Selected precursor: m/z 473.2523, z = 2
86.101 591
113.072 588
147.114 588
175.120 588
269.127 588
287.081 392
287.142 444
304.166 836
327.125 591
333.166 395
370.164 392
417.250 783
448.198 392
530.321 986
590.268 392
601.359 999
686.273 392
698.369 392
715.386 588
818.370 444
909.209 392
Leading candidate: ETNALIER (confidence 65%); ETNAILER (confidence 30%)
Annotation, assuming the first: 601.359 -> y5, 530.321 -> y4, 304.166 -> y2, 417.250 -> y3, 327.125 -> b3-H2O, 175.120 -> y1, 287.142 -> y2-NH3

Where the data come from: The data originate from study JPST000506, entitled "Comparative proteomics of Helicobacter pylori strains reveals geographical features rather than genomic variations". Sample conditions: organism: Helicobacter pylori. The protease used was trypsin.